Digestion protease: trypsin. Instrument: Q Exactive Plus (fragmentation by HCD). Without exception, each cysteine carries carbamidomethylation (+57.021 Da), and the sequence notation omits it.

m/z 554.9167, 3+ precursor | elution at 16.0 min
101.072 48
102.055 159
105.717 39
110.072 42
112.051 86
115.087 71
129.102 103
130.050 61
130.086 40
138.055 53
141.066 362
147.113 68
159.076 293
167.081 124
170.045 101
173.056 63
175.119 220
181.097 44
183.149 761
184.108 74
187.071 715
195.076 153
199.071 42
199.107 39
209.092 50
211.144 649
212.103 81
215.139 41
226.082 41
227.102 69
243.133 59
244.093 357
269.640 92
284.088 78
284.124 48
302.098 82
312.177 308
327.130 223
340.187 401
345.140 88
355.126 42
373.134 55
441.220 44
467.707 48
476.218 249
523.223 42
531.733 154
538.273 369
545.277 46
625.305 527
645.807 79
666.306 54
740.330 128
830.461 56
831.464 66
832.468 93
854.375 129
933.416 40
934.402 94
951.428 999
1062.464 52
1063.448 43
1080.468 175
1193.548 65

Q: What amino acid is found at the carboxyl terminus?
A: It is arginine (R).

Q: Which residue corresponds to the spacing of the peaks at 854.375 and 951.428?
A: A residue mass of 97.053, that of proline (P), matches the observed gap of 97.053.

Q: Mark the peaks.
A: 175.119 is y1, 312.177 is y2, 441.220 is y3, 538.273 is y4, 269.640 is y4^2, 625.305 is y5, 740.330 is y6, 854.375 is y7, 951.428 is y8, 476.218 is y8^2, 1080.468 is y9, 1193.548 is y10, 645.807 is y11^2, 187.071 is b2, 244.093 is b3, 373.134 is b4, 933.416 is y8-H2O, 934.402 is y8-NH3, 467.707 is y8-NH3^2, 1062.464 is y9-H2O, 1063.448 is y9-NH3, 531.733 is y9-H2O^2, 226.082 is b3-H2O, 355.126 is b4-H2O, 159.076 is a2, 345.140 is a4, 173.056 is internal DG, 183.149 is internal PL-CO, 184.108 is internal PN-CO, 199.107 is internal EP-CO, 209.092 is internal EP-H2O, 211.144 is internal PL, 212.103 is internal PN, 215.139 is internal LE-CO, 227.102 is internal EP, 243.133 is internal LE, 284.088 is internal DGE-H2O, 284.124 is internal GEP, 302.098 is internal DGE, 327.130 is internal PND, 340.187 is internal EPL, 666.306 is internal PLEPND, 102.055 is E immonium, 110.072 is H immonium

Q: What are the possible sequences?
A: ADGEPLEPNDSPEHR (0.99)